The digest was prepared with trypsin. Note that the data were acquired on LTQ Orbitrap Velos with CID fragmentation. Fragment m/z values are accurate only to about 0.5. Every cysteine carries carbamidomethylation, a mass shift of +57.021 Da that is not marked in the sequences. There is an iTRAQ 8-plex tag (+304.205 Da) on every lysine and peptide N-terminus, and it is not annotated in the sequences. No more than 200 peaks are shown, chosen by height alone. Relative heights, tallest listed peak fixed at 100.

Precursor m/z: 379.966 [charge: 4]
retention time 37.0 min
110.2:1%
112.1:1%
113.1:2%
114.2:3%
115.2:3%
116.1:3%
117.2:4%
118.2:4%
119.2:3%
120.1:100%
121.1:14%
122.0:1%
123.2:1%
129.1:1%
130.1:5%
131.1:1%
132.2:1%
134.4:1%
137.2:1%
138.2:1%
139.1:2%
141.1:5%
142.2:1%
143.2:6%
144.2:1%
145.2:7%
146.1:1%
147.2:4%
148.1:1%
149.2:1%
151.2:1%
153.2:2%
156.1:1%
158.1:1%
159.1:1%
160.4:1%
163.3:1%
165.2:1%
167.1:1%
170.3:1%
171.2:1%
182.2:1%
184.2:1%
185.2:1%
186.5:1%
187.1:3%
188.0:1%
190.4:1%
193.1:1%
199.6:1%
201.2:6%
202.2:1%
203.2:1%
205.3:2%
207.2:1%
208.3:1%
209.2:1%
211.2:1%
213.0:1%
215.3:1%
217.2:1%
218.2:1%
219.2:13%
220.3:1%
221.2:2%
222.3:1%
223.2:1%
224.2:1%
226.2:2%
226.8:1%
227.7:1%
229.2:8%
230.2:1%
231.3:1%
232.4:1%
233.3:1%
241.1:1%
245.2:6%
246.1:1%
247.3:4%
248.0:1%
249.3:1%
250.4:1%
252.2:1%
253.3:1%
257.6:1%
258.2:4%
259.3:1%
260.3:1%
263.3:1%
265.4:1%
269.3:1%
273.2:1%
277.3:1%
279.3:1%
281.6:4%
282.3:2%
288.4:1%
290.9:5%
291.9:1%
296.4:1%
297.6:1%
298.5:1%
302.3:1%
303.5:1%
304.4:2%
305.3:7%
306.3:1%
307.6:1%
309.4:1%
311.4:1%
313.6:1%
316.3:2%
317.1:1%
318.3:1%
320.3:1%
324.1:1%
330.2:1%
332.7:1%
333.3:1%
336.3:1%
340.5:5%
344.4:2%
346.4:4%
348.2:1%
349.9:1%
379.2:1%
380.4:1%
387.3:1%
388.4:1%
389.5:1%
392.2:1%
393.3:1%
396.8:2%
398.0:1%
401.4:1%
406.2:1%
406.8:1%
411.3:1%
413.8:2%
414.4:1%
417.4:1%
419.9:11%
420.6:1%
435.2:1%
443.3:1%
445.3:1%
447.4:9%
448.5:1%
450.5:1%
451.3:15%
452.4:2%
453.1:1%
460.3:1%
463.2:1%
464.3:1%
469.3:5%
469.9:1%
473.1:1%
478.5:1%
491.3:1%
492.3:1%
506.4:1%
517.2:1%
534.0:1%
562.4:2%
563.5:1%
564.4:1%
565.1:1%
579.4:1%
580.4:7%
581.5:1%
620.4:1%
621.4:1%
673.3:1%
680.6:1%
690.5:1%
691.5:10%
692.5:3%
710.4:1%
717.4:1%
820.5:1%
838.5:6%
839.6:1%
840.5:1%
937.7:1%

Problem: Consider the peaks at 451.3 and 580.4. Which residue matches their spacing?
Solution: Spacing 129.1 -> glutamate (E), residue mass 129.0.

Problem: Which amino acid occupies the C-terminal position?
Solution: Lysine (K)

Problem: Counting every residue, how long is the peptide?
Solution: Number of residues: 8.

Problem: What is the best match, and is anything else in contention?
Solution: AADEFVEK (prob. 99%)

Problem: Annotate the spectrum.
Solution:
| m/z | ion |
|---|---|
| 226.2 | y_1++ |
| 290.9 | y_2++ |
| 340.5 | y_3++ |
| 346.4 | b_4++ |
| 413.8 | y_4++ |
| 419.9 | b_5++ |
| 447.4 | b_2 |
| 448.5 | b_2 13C |
| 451.3 | y_1 |
| 452.4 | y_1 13C |
| 469.3 | b_6++ |
| 580.4 | y_2 |
| 581.5 | y_2 13C |
| 691.5 | b_4 |
| 692.5 | b_4 13C |
| 838.5 | b_5 |
| 839.6 | b_5 13C |

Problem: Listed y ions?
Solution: y1, y2, y3 and y4.

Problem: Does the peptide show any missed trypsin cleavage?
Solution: No, none.